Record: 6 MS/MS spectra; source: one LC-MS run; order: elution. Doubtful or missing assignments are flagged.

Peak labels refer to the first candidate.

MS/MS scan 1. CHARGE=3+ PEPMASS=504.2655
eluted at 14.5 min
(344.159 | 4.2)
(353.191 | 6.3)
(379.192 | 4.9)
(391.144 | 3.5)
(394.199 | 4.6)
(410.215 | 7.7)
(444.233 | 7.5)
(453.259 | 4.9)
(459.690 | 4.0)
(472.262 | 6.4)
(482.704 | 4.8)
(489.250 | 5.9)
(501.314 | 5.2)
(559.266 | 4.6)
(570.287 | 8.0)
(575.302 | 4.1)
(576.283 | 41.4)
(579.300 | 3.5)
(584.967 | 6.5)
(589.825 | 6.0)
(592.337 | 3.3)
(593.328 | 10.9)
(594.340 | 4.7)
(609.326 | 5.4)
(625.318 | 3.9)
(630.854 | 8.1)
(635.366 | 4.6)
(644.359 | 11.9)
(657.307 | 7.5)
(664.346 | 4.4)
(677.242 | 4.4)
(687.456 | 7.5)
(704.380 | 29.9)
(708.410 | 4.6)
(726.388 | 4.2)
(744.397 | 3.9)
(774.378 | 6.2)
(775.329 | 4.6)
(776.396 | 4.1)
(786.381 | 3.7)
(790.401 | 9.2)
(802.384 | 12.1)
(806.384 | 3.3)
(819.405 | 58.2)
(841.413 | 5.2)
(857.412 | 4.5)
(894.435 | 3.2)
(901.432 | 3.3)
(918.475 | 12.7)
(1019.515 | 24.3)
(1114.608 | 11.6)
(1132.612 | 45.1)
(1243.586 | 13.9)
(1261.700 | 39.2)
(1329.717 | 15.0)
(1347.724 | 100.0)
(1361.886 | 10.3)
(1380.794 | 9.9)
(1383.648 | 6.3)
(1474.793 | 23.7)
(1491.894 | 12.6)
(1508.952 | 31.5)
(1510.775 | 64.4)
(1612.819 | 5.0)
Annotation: 489.250 = y3, 576.283 = y4, 704.380 = y5, 819.405 = y6, 410.215 = y6^2, 918.475 = y7, 1019.515 = y8, 1132.612 = y9, 630.854 = y10^2, 1347.724 = y11, 379.192 = b3, 593.328 = b5, 589.825 = b10^2, 559.266 = y4-NH3, 802.384 = y6-NH3, 901.432 = y7-NH3, 1114.608 = y9-H2O, 1329.717 = y11-H2O, 575.302 = b5-H2O, 790.401 = b7-NH3, 1510.775 = precursor, 594.340 = b5 iso1
Putative peptide: YSKLTVDKSRWQ
Estimated confidence: almost certain

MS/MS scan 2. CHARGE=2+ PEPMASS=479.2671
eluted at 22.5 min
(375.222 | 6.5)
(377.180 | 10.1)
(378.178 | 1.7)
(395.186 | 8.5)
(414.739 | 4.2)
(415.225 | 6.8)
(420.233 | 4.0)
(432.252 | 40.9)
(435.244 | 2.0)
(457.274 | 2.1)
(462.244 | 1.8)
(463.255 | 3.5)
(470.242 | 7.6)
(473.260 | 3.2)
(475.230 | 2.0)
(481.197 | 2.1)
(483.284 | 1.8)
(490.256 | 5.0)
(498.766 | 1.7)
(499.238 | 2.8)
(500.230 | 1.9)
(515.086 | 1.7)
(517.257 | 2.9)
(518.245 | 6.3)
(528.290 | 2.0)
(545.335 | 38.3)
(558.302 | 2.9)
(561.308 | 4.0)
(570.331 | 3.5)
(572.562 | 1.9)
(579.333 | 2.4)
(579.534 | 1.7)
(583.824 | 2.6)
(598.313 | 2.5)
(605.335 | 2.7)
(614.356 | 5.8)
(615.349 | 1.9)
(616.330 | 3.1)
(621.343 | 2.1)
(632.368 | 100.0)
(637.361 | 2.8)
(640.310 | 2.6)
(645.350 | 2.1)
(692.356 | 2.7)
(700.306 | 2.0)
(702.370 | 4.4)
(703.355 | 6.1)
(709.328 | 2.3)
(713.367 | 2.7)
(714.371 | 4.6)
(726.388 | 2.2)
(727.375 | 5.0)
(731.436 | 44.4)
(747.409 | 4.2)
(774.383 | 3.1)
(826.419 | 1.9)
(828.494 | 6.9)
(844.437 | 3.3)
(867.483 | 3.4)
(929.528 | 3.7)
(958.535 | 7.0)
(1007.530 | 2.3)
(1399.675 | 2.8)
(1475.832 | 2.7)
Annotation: 432.252 = y4, 545.335 = y5, 632.368 = y6, 731.436 = y7, 828.494 = y8, 414.739 = y8^2, 415.225 = y4-NH3, 614.356 = y6-H2O, 615.349 = y6-NH3, 395.186 = b4-H2O
Putative peptide: EPVSLGSLR
Estimated confidence: almost certain

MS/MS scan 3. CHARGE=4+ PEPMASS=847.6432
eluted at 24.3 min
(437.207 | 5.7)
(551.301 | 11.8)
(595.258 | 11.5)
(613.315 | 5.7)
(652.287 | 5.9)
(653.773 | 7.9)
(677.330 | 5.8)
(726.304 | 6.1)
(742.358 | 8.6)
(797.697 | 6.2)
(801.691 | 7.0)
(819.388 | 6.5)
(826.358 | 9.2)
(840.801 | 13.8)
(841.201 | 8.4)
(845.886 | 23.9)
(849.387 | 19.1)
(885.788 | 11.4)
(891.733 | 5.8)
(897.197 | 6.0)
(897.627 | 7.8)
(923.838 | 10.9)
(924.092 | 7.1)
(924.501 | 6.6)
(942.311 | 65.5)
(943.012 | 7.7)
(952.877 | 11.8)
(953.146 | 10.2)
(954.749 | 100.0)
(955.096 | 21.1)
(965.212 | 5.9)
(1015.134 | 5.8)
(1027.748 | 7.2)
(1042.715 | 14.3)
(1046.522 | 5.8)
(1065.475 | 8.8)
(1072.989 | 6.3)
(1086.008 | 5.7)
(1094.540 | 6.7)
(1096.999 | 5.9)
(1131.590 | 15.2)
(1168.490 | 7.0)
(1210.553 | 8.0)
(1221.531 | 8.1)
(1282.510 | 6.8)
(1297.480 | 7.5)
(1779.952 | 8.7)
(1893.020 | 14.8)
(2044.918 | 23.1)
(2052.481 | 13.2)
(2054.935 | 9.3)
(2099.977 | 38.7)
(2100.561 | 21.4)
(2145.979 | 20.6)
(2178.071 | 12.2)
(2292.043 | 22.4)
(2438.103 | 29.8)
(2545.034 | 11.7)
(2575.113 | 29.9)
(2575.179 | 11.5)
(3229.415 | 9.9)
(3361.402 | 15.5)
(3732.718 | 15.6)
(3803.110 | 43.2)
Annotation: no assignments
Putative peptide: no confident match

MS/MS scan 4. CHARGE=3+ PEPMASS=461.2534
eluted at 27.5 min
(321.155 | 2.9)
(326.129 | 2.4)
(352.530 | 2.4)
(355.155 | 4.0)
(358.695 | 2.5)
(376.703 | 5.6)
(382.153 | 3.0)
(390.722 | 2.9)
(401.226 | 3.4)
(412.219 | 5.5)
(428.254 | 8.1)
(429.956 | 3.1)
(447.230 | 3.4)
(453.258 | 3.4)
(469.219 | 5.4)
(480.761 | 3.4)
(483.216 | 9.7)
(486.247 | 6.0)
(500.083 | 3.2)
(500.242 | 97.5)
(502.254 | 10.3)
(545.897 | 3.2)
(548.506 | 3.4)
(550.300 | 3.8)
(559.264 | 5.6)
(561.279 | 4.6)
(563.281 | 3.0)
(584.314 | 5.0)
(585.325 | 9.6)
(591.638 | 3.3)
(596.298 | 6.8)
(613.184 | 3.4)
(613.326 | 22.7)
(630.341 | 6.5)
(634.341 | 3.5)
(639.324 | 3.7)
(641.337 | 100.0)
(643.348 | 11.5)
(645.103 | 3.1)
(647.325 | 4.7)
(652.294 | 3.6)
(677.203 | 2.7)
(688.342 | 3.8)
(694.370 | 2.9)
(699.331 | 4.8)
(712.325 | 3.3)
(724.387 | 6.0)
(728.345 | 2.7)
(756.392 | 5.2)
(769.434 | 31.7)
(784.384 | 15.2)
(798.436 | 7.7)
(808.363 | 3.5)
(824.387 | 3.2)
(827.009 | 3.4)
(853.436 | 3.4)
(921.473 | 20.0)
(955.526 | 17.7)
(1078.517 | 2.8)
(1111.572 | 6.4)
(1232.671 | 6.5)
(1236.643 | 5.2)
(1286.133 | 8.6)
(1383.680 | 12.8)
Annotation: 584.314 = y4, 641.337 = y5, 769.434 = y6, 500.242 = b4, 613.326 = b5, 798.436 = b7, 321.155 = y2-NH3, 376.703 = y6-NH3^2, 483.216 = b4-NH3, 596.298 = b5-NH3, 724.387 = b6-NH3, 390.722 = b7-H2O^2, 585.325 = a5
Putative peptide: REVDIKGVFRY
Estimated confidence: highly likely

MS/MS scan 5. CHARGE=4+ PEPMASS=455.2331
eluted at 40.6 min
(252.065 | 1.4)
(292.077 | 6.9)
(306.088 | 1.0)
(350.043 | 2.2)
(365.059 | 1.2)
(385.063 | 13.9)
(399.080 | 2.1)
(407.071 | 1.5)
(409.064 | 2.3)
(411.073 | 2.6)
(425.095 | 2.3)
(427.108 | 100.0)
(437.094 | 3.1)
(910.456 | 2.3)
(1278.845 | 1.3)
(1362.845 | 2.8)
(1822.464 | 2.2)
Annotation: no assignments
Putative peptide: none found

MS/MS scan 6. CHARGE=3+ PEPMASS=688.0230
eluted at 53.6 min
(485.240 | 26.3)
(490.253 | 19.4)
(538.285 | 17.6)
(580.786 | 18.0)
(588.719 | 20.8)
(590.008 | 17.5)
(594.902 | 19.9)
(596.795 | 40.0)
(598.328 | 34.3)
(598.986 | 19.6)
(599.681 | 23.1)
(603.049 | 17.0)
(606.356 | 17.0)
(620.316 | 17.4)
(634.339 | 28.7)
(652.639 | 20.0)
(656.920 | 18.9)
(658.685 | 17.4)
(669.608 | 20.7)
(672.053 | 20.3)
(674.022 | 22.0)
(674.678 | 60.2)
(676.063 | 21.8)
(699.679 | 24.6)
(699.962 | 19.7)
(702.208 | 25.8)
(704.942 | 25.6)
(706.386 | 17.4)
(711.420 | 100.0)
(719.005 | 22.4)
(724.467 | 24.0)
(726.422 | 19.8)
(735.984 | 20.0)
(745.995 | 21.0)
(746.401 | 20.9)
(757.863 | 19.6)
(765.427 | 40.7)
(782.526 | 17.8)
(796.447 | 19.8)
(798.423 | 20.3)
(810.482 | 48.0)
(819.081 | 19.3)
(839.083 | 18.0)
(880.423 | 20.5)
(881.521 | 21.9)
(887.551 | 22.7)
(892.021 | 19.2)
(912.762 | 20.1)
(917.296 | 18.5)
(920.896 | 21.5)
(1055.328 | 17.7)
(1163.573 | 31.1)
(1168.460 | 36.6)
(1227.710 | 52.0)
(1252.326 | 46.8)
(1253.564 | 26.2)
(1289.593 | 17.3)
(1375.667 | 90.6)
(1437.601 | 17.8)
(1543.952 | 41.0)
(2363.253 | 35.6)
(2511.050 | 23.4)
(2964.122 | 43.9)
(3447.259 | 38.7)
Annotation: 485.240 = y3, 598.328 = y4, 711.420 = y5, 810.482 = y6, 881.521 = y7, 880.423 = b8, 1163.573 = b11-H2O
Putative peptide: GYSSSREITEAAVLLFYR
Estimated confidence: highly likely

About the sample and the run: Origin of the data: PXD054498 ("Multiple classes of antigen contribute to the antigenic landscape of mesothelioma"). The origin of the sample is Homo sapiens. Pleural effusion cells lysed; HLA class I complexes immunoprecipitated with W6/32 on Protein A resin, eluted with 10% acetic acid, filtered through a 5 kDa cutoff; Evosep One Whisper 20 SPD, timsTOF Pro 2 DDA with iRT peptides. Recorded for this sample: material: pleural effusion cells; clinical group: epithelioid malignant pleural mesothelioma; extract: HLA class I peptides (W6/32 immunoprecipitation). The experiment did not involve protease digestion of the sample. The measurements were made on Bruker Daltonics timsTOF series.